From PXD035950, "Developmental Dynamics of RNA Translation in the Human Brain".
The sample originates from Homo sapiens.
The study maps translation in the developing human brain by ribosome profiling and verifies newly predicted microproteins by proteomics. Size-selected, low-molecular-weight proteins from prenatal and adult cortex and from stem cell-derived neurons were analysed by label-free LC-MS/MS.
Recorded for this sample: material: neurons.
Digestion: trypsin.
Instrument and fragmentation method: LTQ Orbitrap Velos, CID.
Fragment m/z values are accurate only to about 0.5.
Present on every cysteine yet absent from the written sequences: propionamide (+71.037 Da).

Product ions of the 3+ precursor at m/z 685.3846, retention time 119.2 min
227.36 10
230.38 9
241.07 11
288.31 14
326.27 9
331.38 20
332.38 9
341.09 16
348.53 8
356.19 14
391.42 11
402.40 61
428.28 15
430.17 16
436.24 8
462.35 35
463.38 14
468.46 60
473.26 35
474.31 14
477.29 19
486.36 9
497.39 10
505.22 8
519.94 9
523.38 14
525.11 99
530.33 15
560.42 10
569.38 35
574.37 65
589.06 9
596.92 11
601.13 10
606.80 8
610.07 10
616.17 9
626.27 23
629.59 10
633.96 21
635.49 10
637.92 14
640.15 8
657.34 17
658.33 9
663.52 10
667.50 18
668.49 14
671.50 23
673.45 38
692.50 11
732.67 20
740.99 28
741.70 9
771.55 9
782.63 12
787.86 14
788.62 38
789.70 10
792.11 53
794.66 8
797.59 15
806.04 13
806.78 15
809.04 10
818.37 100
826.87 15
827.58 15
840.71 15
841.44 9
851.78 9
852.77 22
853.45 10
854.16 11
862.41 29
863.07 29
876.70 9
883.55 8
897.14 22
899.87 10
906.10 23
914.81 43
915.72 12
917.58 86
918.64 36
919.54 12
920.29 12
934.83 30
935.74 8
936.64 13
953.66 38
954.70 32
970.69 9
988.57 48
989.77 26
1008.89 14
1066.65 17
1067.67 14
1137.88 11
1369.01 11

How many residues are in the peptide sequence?
The peptide has 20 residues.

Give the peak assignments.
y3+ +LAK 331.38
y4+ +A 402.40
y5+ +A 473.26
y6+ +T 574.37
y7+ +V 673.45
y8+ +D 788.62
y9+ +E 917.58
y10+ +A 988.57
y16++ 806.78
y18++ +ES 914.81
b2+ +LL 227.36
b3+ +E 356.19
b9+ 953.66
b10+ +L 1066.65
b11+ +A 1137.88
b11++ 569.38
b12++ +E 633.96
b14++ +DV 740.99
b10-H2O++ 525.11
y5+ M+1 474.31
y8+ M+1 789.70
y9+ M+1 918.64
b10+ M+1 1067.67

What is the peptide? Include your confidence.
LLESPQLATLAEDVTAALAK, probability 99%

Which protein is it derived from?
Microtubule-associated protein 2 (MAP2, P11137), residues 1805 to 1824.

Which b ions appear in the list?
b2, b3, b9, b10, b11, b12 and b14.

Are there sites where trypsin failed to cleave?
None present.